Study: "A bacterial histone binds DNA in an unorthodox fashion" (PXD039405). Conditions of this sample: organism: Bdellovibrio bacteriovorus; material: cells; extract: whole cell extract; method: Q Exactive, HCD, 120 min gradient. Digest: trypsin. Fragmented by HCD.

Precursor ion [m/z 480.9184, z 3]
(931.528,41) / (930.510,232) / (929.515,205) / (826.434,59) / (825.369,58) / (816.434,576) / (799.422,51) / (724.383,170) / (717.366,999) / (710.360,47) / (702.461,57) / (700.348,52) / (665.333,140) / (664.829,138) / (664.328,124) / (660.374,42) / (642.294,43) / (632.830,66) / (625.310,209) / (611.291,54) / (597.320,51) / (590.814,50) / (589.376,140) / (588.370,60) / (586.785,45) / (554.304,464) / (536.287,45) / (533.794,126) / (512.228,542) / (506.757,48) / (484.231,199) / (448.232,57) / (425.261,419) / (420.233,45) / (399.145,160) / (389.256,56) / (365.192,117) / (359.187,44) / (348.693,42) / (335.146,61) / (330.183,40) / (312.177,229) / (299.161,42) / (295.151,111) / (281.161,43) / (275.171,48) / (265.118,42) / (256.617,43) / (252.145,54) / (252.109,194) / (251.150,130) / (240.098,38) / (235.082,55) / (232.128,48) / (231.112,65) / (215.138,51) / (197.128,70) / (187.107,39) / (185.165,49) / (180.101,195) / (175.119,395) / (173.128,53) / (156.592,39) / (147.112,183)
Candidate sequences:
1) IM[Oxidation]NHLVYELHR (prob. 99%)
PTMs: oxidation on M2; Chemical formula: C64H101N19O17S; Calculated monoisotopic mass: 1439.7344 Da; Bond coverage: 10 of 10; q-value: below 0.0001; Precursor neutral mass: 1439.733 Da; Residues whose order the peaks leave open: none
Peak annotations:
156.592: y(2)++
175.119: y(1)
197.128: b(2)-CH4SO
251.150: internal-HL
252.109: internal-NH
256.617: b(4)++
295.151: y(2)-NH3
312.177: y(2)
359.187: y(5)++
365.192: internal-NHL
399.145: internal-M[Oxidation]NH
425.261: y(3)
448.232: b(4)-CH4SO
484.231: a(4)
512.228: b(4)
533.794: y(8)++
536.287: y(4)-H2O
554.304: y(4)
590.814: y(9)++
597.320: a(5)
625.310: b(5)
664.328: y(10)++
664.829: y(10)++ 13C
665.333: y(10)++ 13C2
717.366: y(5)
724.383: b(6)
816.434: y(6)
929.515: y(7)
930.510: y(7) 13C